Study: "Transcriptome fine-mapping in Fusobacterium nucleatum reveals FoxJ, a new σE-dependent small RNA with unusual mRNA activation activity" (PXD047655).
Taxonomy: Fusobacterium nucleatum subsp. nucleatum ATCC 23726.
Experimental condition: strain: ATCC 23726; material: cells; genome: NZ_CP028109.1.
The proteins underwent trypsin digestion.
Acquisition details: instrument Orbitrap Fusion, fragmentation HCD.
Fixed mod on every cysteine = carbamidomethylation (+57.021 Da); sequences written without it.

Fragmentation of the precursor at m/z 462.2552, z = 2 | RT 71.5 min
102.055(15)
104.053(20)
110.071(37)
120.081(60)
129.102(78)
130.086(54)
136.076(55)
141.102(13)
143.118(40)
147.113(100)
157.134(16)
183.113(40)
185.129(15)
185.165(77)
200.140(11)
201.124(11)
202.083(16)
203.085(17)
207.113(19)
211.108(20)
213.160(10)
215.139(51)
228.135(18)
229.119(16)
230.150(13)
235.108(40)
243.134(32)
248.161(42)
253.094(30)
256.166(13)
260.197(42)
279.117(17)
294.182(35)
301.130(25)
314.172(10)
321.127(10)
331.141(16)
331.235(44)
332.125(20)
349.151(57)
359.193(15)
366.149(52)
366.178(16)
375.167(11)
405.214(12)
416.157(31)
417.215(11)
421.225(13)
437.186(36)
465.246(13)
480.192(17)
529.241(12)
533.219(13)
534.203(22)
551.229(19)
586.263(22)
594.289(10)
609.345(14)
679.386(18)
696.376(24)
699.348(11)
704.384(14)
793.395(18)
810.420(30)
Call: INSFMAIK [99%]
Elemental formula: C42H70N10O11S
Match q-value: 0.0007
Organism: Fusobacterium nucleatum
Observed mass: 922.496 Da
Order not shown by the fragments: F4-M5
Fragment annotation:
| m/z | ion |
|---|---|
| 147.11 | y1+ |
| 260.20 | y2+ |
| 331.24 | y3+ |
| 609.35 | y5+ |
| 696.38 | y6+ |
| 810.42 | y7+ |
| 228.14 | b2+ |
| 129.10 | y1-H2O+ |
| 130.09 | y1-NH3+ |
| 793.40 | y7-NH3+ |
| 211.11 | b2-NH3+ |
| 200.14 | a2+ |
| 331.14 | int(NSF-H2O) |
| 349.15 | int(NSF) |
| 366.15 | int(SFM) |
| 437.19 | int(SFMA) |
| 480.19 | int(NSFM) |
| 104.05 | imm M |
| 120.08 | imm F |